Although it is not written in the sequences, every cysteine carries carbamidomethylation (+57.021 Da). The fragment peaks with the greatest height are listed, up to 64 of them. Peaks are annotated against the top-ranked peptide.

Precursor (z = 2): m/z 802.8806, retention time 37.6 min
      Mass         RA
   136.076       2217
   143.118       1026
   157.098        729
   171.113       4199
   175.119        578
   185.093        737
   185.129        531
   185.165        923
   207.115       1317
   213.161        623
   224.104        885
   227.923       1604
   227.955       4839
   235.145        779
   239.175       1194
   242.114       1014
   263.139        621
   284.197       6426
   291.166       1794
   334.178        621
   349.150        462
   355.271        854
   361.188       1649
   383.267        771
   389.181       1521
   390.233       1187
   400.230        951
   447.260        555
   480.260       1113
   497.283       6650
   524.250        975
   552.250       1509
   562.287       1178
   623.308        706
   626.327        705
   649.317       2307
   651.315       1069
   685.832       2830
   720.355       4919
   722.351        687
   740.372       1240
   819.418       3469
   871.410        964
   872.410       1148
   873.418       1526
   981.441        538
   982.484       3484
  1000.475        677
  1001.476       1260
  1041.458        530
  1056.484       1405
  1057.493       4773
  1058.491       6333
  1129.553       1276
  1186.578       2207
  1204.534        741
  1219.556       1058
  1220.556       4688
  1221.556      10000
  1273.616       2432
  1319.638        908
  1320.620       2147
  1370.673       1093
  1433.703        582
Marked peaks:
y3 +SGK: 291.166
y4 +V: 390.233
y6 +GD: 562.287
y7 +S: 649.317
y8 +A: 720.355
y9 +V: 819.418
y10 +Y: 982.484
y11 +F: 1129.553
y12 +G: 1186.578
y13 +S: 1273.616
y14 +P: 1370.673
y14^2: 685.832
a2: 207.115
internal PSG-H2O: 224.104
internal PSG: 242.114
internal YVA: 334.178
internal PSGF: 389.181
internal PSGFY: 552.250
internal PSGFYV: 651.315
imm. Y: 136.076
Sequences that fit:
1) YAPSGFYVASGDVSGK (90%)
Modifications: none
Theoretical neutral mass: 1603.7518 Da
Precursor mass error: -3.2 ppm
Order taken from the database: Y1-A2, G11-D12, S14-K16
Further peaks fit a co-eluting peptide: VALVYGQMNEPPGAR, 2+, precursor 801.41. Ions: b2 171.113, y1 175.119, b3 284.197, b4 383.267, y4 400.230, y5 497.283, y6 626.327, y7 740.372, y8 871.410, y10 1056.484, y11 1219.556

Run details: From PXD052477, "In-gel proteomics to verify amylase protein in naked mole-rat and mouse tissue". The study's record names Mus musculus and Heterocephalus glaber. Experimental condition: extract: in-gel tryptic digest. Enzyme: trypsin. MS instrument: Orbitrap Exploris 480 | fragmentation: HCD.